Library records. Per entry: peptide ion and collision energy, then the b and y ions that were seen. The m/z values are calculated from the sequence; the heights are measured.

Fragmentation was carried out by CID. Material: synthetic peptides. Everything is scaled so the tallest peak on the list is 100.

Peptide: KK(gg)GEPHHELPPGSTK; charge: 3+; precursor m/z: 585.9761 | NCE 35
productMz:248.160 | int:2 | ion:y2
productMz:371.240 | int:4 | ion:b2
productMz:392.214 | int:2 | ion:y4
productMz:396.212 | int:6 | ion:b6++
productMz:428.262 | int:1 | ion:b3
productMz:464.741 | int:33 | ion:b7++
productMz:483.256 | int:67 | ion:y9++
productMz:489.267 | int:9 | ion:y5
productMz:529.262 | int:38 | ion:b8++
productMz:551.786 | int:7 | ion:y10++
productMz:557.304 | int:100 | ion:b4
productMz:586.320 | int:1 | ion:y6
productMz:600.312 | int:96 | ion:y11++
productMz:634.331 | int:4 | ion:b10++
productMz:654.357 | int:2 | ion:b5
productMz:664.833 | int:2 | ion:y12++
productMz:682.857 | int:1 | ion:b11++
productMz:693.344 | int:12 | ion:y13++
productMz:699.404 | int:23 | ion:y7
productMz:711.368 | int:5 | ion:b12++
productMz:754.884 | int:6 | ion:b13++
productMz:791.416 | int:39 | ion:b6
productMz:805.408 | int:5 | ion:b14++
productMz:814.413 | int:33 | ion:y14++
productMz:828.446 | int:25 | ion:y8
productMz:965.505 | int:13 | ion:y9
productMz:1170.601 | int:2 | ion:b9

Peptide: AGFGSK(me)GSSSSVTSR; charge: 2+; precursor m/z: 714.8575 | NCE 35
productMz:262.151 | int:2 | ion:y2
productMz:333.156 | int:1 | ion:b4
productMz:363.199 | int:5 | ion:y3
productMz:397.196 | int:1 | ion:b9++
productMz:420.188 | int:3 | ion:b5
productMz:434.212 | int:2 | ion:y9++
productMz:440.712 | int:1 | ion:b10++
productMz:462.267 | int:2 | ion:y4
productMz:484.228 | int:2 | ion:b11++
productMz:505.267 | int:13 | ion:y10++
productMz:549.299 | int:17 | ion:y5
productMz:562.298 | int:7 | ion:b6
productMz:577.294 | int:28 | ion:y12++
productMz:584.286 | int:3 | ion:b13++
productMz:619.320 | int:14 | ion:b7
productMz:627.802 | int:6 | ion:b14++
productMz:636.331 | int:8 | ion:y6
productMz:650.828 | int:44 | ion:y13++
productMz:679.339 | int:18 | ion:y14++
productMz:706.352 | int:60 | ion:b8
productMz:723.363 | int:9 | ion:y7
productMz:793.384 | int:4 | ion:b9
productMz:810.395 | int:18 | ion:y8
productMz:867.417 | int:100 | ion:y9
productMz:880.416 | int:3 | ion:b10
productMz:967.448 | int:4 | ion:b11
productMz:1009.527 | int:17 | ion:y10
productMz:1066.516 | int:10 | ion:b12
productMz:1096.559 | int:5 | ion:y11
productMz:1153.581 | int:4 | ion:y12
productMz:1167.564 | int:4 | ion:b13
productMz:1254.596 | int:5 | ion:b14

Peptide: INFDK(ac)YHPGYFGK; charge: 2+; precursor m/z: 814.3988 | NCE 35
productMz:334.674 | int:1 | ion:y6++
productMz:351.203 | int:6 | ion:y3
productMz:375.203 | int:5 | ion:b3
productMz:403.203 | int:2 | ion:y7++
productMz:412.203 | int:1 | ion:b6++
productMz:480.732 | int:2 | ion:b7++
productMz:484.735 | int:1 | ion:y8++
productMz:490.230 | int:13 | ion:b4
productMz:514.266 | int:2 | ion:y4
productMz:529.259 | int:24 | ion:b8++
productMz:557.769 | int:4 | ion:b9++
productMz:569.788 | int:17 | ion:y9++
productMz:571.287 | int:8 | ion:y5
productMz:627.301 | int:6 | ion:y10++
productMz:660.335 | int:3 | ion:b5
productMz:668.340 | int:66 | ion:y6
productMz:700.835 | int:38 | ion:y11++
productMz:741.346 | int:5 | ion:b12++
productMz:757.857 | int:14 | ion:y12++
productMz:805.399 | int:100 | ion:y7
productMz:823.398 | int:4 | ion:b6
productMz:960.457 | int:40 | ion:b7
productMz:968.462 | int:19 | ion:y8
productMz:1057.510 | int:2 | ion:b8
productMz:1114.532 | int:3 | ion:b9
productMz:1138.568 | int:18 | ion:y9
productMz:1253.595 | int:8 | ion:y10
productMz:1277.595 | int:9 | ion:b10
productMz:1400.663 | int:8 | ion:y11
productMz:1424.663 | int:6 | ion:b11
productMz:1481.685 | int:5 | ion:b12
productMz:1514.706 | int:1 | ion:y12

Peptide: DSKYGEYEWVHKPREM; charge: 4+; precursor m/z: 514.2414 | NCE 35
productMz:203.066 | int:4 | ion:b2
productMz:220.788 | int:1 | ion:y5+++
productMz:266.631 | int:2 | ion:y4++
productMz:331.161 | int:3 | ion:b3
productMz:340.648 | int:7 | ion:b6++
productMz:361.524 | int:4 | ion:y8+++
productMz:399.208 | int:21 | ion:y6++
productMz:404.538 | int:4 | ion:y9+++
productMz:422.180 | int:4 | ion:b7++
productMz:448.742 | int:16 | ion:y7++
productMz:458.892 | int:75 | ion:y10+++
productMz:465.539 | int:2 | ion:b11+++
productMz:486.701 | int:7 | ion:b8++
productMz:494.225 | int:5 | ion:b4
productMz:501.906 | int:3 | ion:y11+++
productMz:520.914 | int:2 | ion:y12+++
productMz:532.255 | int:15 | ion:y4
productMz:541.782 | int:50 | ion:y8++
productMz:551.246 | int:7 | ion:b5
productMz:575.268 | int:20 | ion:y13+++
productMz:606.303 | int:75 | ion:y9++
productMz:617.966 | int:86 | ion:y14+++
productMz:635.636 | int:7 | ion:b15+++
productMz:646.977 | int:11 | ion:y15+++
productMz:660.350 | int:5 | ion:y5
productMz:680.289 | int:23 | ion:b6
productMz:687.835 | int:100 | ion:y10++
productMz:697.804 | int:2 | ion:b11++
productMz:752.356 | int:7 | ion:y11++
productMz:780.867 | int:6 | ion:y12++
productMz:797.409 | int:3 | ion:y6
productMz:843.352 | int:6 | ion:b7
productMz:862.398 | int:8 | ion:y13++
productMz:972.395 | int:2 | ion:b8